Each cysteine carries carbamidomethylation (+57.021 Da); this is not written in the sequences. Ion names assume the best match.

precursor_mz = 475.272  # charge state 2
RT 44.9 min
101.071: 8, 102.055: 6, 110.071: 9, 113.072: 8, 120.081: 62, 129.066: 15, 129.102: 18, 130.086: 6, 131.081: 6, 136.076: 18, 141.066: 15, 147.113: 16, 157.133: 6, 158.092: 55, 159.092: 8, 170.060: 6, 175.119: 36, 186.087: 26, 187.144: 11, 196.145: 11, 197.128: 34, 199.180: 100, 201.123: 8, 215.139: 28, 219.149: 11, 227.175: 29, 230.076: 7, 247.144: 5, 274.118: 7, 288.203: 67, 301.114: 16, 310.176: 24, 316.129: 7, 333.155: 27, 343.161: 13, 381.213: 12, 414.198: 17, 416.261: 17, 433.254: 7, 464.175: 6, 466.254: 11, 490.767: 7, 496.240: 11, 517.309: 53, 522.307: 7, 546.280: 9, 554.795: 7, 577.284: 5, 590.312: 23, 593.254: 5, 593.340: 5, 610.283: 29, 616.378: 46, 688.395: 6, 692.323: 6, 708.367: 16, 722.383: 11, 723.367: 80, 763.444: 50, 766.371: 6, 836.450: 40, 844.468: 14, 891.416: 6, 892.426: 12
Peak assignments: y1 +K (147.113), y2 +Y (310.176), y3 +A (381.213), y4 +D (496.240), y5 +N (610.283), y6 +I (723.367), y7 +L (836.450), b2 +IL (227.175), y1-H2O (129.102), y1-NH3 (130.086), y5-NH3 (593.254), a2 (199.180), int. NDA (301.114), int. IND (343.161), int. INDA (414.198), int. NDAY (464.175), imm. Y (136.076)
Candidate: ILINDAYK [99%]
Modified residues: none
Calculated monoisotopic mass: 948.5280 Da
Bonds covered: 7 of 7
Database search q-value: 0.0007
Protein: Mitochondrial inner membrane m-AAA protease component AFG3L2 (AFG3L2, Q9Y4W6)
Residues: 703-710
Species: Homo sapiens
Measured neutral mass: 948.529 Da

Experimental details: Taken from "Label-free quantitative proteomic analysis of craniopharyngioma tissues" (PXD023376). The sample under study is from Homo sapiens. Sample details: material: tumor tissue; clinical group: adamantinomatous craniopharyngioma. The digesting enzyme was trypsin. Run on Q Exactive Plus, fragmented with HCD.